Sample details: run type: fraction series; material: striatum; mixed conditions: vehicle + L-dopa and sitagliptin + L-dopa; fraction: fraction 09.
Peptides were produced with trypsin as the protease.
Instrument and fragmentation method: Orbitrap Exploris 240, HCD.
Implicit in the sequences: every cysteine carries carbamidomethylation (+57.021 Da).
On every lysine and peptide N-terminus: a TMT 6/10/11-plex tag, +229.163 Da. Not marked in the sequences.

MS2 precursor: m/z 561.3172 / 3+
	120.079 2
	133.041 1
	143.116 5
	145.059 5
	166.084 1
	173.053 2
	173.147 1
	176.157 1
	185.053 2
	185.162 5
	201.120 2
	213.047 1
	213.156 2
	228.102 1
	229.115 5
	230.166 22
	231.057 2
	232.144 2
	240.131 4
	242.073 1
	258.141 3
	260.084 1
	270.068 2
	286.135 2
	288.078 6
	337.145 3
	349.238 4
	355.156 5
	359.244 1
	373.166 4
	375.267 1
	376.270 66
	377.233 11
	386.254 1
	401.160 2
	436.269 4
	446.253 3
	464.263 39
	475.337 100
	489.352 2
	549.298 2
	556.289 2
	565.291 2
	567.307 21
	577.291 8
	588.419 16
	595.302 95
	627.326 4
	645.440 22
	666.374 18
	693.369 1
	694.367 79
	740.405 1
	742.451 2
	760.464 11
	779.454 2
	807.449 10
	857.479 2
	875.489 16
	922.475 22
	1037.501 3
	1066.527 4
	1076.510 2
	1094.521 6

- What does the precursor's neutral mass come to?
  By the relation M = (m/z − 1.00728) × 3, M is 1680.930 Da.

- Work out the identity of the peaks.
  376.270 y1
475.337 y2
588.419 y3
645.440 y4
760.464 y5
875.489 y6
377.233 b1
464.263 b2
595.302 b3
694.367 b4
807.449 b5
922.475 b6
1037.501 b7
1094.521 b8
359.244 y1-17
857.479 y6-18
446.253 b2-18
577.291 b3-18
1076.510 b8-18
349.238 a1
436.269 a2
567.307 a3
666.374 a4
779.454 a5
1066.527 a8
145.059 int. N[Deamidated]G-28
173.053 int. N[Deamidated]G
185.162 int. VI-28
201.120 int. ID-28
213.156 int. VI
229.115 int. ID
231.057 int. DN[Deamidated]
286.135 int. N[Deamidated]GI
288.078 int. DN[Deamidated]G
401.160 int. IDN[Deamidated]G
120.079 immonium F
230.166 whole tag

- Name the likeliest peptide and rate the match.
  FSMVIDN[Deamidated]GIVK, 99%

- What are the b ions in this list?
  b1, b2, b3, b4, b5, b6, b7 and b8.

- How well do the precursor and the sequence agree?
  By calculation the m/z is 561.3248, which means an error of -13.6 ppm.

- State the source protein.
  Peroxiredoxin-5, mitochondrial (Prdx5, P99029), residues 177 to 187.

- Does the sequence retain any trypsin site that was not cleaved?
  No site was missed.